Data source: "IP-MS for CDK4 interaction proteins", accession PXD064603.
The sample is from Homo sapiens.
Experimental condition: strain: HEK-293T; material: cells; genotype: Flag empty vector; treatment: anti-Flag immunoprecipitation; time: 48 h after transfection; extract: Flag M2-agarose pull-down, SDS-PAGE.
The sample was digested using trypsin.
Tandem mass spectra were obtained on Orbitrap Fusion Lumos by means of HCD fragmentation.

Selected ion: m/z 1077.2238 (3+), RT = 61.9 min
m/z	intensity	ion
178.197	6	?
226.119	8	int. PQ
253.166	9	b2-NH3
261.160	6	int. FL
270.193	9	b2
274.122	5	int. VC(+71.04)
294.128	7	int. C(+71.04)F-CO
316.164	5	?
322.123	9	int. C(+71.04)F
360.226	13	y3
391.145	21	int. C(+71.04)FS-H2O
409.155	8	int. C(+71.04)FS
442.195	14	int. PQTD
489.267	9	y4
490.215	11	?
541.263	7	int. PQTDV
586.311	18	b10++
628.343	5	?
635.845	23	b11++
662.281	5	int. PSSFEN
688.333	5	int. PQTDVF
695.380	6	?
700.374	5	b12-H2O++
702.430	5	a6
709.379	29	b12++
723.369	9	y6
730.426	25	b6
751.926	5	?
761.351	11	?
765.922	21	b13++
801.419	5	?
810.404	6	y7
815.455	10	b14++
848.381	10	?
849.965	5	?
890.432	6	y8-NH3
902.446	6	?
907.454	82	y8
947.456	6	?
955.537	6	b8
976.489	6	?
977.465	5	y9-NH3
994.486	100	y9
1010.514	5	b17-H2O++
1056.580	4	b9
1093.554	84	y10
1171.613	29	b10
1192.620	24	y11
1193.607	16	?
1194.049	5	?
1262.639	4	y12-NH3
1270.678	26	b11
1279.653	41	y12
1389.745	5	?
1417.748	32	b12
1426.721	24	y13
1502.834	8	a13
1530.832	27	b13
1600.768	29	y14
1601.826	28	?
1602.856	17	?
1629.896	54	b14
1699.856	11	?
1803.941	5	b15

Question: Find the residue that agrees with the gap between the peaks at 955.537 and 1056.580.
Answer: Gap: 101.043 | Match: threonine (T) | Residue mass: 101.048

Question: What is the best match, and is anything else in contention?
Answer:
  LRPLSYPQTDVFLVC(+71.04)FSVVSPSSFENVK: probable, 90%

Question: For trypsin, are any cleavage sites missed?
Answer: Missed sites: 0.

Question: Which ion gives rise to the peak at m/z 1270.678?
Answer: For m/z 1270.678, the assignment is b11: the first 11 residues (LRPLSYPQTDV), charge 1+.

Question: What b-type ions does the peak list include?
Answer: b2, b6, b8, b9, b10, b11, b12, b13, b14 and b15.